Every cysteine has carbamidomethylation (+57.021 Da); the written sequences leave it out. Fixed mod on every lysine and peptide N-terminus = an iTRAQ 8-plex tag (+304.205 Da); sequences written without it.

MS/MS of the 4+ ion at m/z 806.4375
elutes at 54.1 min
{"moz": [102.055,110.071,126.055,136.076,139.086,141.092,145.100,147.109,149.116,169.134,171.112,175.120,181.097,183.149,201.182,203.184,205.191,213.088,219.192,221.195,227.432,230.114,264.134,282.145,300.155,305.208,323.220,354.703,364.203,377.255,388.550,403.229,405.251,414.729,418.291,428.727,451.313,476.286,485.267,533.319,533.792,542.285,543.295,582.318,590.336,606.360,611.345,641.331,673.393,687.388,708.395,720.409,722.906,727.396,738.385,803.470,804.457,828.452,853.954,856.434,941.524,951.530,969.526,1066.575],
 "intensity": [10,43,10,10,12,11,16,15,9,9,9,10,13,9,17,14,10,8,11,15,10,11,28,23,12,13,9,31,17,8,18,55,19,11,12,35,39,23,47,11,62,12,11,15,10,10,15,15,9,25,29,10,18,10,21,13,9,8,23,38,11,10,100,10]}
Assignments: immonium E 102.06 | immonium H 110.07 | internal-VEA-H2O 282.15 | internal-VEA 300.16 | intact tag 305.21 | y3++ 354.70 | b4++ 364.20 | y4++ 403.23 | b1 418.29 | b5++ 428.73 | y1 451.31 | internal-PPPIA 476.29 | b6++ 485.27 | b2 533.32 | b7++ 533.79 | b8++ 582.32 | b3 590.34 | y2 611.35 | b10++ 687.39 | y3 708.40 | b11++ 722.91 | b4 727.40 | a5 828.45 | b13++ 853.95 | b5 856.43 | a6 941.52 | b6-H2O 951.53 | b6 969.53 | b7 1066.58
Putative peptide: LDGHELPPPIAFDVEAPTTLPPCK
P(correct): 0.99
Modified residues: only the fixed ones | Chemical formula: C133[13C]14H232N34[15N]2O42S | Calculated monoisotopic mass: 3221.7256 Da | Error: -1.5 ppm | Backbone bonds with an ion: 15 of 23 | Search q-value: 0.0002 | Protein: Nuclear RNA export factor 1 (NXF1, A0A452E2P3) | Taxon: Capra hircus | Residues the ladder does not order: P9-I10, F12-D13, V14-L20

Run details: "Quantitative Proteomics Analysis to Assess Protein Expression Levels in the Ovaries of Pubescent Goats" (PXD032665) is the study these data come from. Sample from Capra hircus. Sample details: strain: Anhui white goat; material: ovary; itraq mix: prepubertal and pubertal ovaries. Protease: trypsin. What were the spectra measured on? Q Exactive HF.